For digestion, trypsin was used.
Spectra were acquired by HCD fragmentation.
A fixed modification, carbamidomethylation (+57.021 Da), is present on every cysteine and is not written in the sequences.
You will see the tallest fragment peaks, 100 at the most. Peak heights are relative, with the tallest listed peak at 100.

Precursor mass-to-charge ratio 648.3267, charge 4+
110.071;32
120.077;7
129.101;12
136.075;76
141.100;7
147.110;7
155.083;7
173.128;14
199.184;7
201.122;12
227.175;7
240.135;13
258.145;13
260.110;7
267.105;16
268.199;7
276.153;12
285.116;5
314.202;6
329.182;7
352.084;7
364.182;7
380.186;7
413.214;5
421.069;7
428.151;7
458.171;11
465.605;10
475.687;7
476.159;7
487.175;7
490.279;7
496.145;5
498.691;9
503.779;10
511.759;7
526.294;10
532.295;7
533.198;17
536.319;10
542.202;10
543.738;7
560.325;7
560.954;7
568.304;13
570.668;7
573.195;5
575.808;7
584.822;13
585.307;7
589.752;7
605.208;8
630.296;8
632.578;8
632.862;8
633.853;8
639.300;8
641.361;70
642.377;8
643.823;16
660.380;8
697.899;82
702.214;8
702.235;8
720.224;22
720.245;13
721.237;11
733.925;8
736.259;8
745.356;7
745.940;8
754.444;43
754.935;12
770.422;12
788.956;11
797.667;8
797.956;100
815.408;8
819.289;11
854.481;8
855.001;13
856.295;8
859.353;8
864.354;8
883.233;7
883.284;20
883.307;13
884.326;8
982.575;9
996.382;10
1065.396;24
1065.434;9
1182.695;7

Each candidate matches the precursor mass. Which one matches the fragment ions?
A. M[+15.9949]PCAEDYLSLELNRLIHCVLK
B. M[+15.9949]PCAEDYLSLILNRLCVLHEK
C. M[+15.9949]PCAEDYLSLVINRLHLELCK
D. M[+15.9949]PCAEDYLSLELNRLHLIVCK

B
The b and y ions that match come to 10 for A, 15 for B, 10 for C and 10 for D.

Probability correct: 0.99
Ions assigned: 797.956 is y13^2, 697.899 is y11^2, 136.075 is immonium Y, 641.361 is y10^2, 754.444 is y12^2, 110.071 is immonium H, 1065.396 is b9-H2O, 720.224 is b6, 643.823 is p-H2O^4, 173.128 is internal-LS-CO, 258.145 is y2-H2O, 584.822 is y9^2, 883.307 is b7, 201.122 is internal-LS, 129.101 is y1-H2O, 276.153 is y2, 458.171 is internal-PCAE, 788.956 is y13-H2O^2, 465.605 is y11^3, 526.294 is y4, 996.382 is b8, 605.208 is b5, 702.214 is b6-H2O, 736.259 is internal-PCAEDY, 745.940 is y12-NH3^2, 815.408 is b20^3, 227.175 is internal-LI, 476.159 is b4, 575.808 is y9-H2O^2, 413.214 is y3, 573.195 is internal-PCAED